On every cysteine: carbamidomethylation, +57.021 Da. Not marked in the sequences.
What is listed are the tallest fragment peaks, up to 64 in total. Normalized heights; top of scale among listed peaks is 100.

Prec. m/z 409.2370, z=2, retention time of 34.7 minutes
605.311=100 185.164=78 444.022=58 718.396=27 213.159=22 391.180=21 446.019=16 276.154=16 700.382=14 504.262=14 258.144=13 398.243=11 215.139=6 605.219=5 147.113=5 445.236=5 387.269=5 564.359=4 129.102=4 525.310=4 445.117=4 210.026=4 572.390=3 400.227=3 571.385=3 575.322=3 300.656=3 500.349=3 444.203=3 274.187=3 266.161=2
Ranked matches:
1) VLTIDEK, 0.99
PTMs: none | Formula: C36H64N8O13 | Theoretical neutral mass: 816.4593 Da | Mass error: +0.2 ppm | Explained intensity: 70% | Bond coverage: 6 of 6 | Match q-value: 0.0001 | Precursor neutral mass: 816.459 Da | Order not shown by the fragments: none
Ion assignments: {"147.113": "y1", "276.154": "y2", "391.180": "y3", "504.262": "y4", "605.311": "y5", "718.396": "y6", "213.159": "b2", "129.102": "y1-H2O", "258.144": "y2-H2O", "700.382": "y6-H2O", "185.164": "a2", "400.227": "prec-H2O 2+", "215.139": "int. LT"}

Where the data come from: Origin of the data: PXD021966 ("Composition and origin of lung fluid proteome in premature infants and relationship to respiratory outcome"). Source species: Homo sapiens. Experimental condition: material: tracheal aspirate; clinical group: intubated premature infant with lung injury. The protease here was trypsin. Instrument: Q Exactive, HCD.